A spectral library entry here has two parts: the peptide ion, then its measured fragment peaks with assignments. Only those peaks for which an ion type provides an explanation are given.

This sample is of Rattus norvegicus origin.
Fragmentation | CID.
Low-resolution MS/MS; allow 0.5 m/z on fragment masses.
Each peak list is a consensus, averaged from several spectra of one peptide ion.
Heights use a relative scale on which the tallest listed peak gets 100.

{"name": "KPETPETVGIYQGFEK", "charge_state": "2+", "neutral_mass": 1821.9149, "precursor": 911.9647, "mz_array": [902.9, 1367.7, 1468.7, 941.5, 1368.7, 771.5, 847.8, 1469.7, 337.2, 839.1, 1597.7, 1052.6, 1141.6, 1598.8, 774.5, 942.5, 1215.5, 480.2, 734.9, 438.3, 456.3, 772.5, 1579.7, 1040.6, 1343.6, 1053.6, 1142.7, 682.4, 864.4, 608.3, 684.6, 1547.8, 884.5, 591.4, 783.3, 1694.8], "intensity_array": [100, 55, 42, 38, 32, 29, 24, 24, 24, 23, 20, 19, 16, 15, 12, 11, 11, 11, 11, 10, 10, 9, 9, 8, 8, 8, 8, 7, 7, 7, 7, 7, 7, 6, 6, 6], "ann": ["prec-18^2", "y12", "y13", "y8", "y12+i", "y6", "y15^2", "y13+i", "b3-18", "b15^2 or y15-18^2", "y14", "b10", "y10", "y14+i", "b14^2", "y8+i", "b11", "y4", "y13^2", "b4-18", "b4", "y6+i", "y14-18", "y9", "b12", "b10+i", "y10+i", "b6", "b8-18", "y5", "y12^2", "b14", "y7", "y5-17", "b7", "y15"]}
Confidence: almost certain, 99%